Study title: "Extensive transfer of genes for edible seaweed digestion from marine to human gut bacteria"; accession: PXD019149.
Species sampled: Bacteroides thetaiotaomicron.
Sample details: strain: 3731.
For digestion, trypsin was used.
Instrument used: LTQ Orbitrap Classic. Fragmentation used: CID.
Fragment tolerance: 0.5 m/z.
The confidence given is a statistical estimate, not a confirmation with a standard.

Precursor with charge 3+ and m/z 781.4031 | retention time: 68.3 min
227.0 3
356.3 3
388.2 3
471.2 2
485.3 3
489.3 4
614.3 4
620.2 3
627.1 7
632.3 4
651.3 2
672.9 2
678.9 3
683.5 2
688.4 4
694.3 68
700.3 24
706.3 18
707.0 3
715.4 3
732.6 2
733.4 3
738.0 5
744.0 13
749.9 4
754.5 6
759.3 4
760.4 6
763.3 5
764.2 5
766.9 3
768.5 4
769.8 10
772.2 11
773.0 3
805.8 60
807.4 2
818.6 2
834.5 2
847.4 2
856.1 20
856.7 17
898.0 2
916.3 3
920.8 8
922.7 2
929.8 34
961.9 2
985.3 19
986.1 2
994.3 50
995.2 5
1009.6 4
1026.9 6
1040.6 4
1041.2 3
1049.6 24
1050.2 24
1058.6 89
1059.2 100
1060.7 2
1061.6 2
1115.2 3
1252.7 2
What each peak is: 1252.7 [y11] | 627.1 [y11++] | 683.5 [y12++ +I] | 805.8 [y14++ +PF] | 856.1 [y15++ +T] | 929.8 [y16++ +M(ox)] | 994.3 [y17++ +E] | 1058.6 [y18++ +E] | 706.3 [y18+++] | 1115.2 [y19++ +I] | 744.0 [y19+++] | 227.0 [b2 +II] | 356.3 [b3 +E] | 485.3 [b4 +E] | 632.3 [b5 +M(ox)] | 733.4 [b6 +T] | 985.3 [y17-H2O++] | 1049.6 [y18-H2O++] | 715.4 [b6-H2O] | 700.3 [y6-NH3 or y18-H2O+++] | 920.8 [y16-H2O++ or y16-NH3++]
Best hit: IIEEM(ox)TPFITGEFTVSDIKR
Assignment confidence: 70%
Other contenders: IIEEM(ox)TPFISGEFTISDIKR (confidence 15%)
Measured neutral mass: 2341.187 Da